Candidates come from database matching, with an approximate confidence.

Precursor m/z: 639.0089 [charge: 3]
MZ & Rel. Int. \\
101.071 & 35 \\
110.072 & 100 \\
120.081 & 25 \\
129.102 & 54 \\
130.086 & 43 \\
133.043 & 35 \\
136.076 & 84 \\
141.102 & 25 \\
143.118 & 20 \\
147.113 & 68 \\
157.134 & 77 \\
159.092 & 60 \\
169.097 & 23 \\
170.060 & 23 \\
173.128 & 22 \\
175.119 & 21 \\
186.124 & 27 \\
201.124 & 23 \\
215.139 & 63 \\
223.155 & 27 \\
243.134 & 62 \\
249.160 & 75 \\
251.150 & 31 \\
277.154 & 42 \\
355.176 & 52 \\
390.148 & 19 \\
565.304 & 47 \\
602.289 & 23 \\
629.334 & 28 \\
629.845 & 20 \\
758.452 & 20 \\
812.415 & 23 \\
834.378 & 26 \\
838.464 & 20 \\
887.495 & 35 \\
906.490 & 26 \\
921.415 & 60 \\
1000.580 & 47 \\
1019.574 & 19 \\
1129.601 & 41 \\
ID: [Carbamidomethyl]-WKEATIPGHLNSYTIK (confidence 20%); alternatively WK[Carbamidomethyl]EATIPGHLNSYTIK (confidence 15%)
The site of the modification is ambiguous.
Observed mass: 1914.005 Da
Matched peaks for the leading candidate: 110.072 imm H; 129.102 y1-H2O; 130.086 y1-NH3; 136.076 imm Y; 147.113 y1; 159.092 imm W; 355.176 b2-NH3; 565.304 y10 2+; 838.464 y7; 1129.601 y10

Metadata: Species in the dataset: Homo sapiens and Mus musculus. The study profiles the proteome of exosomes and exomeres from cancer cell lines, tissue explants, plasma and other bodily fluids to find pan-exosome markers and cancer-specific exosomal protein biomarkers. Conditions of this sample: strain: 4T1 (breast cancer cell line); material: exosomes from cell culture supernatant; extract: sequential ultracentrifugation, tryptic digest. Digestion was done with trypsin. Fragmentation: HCD.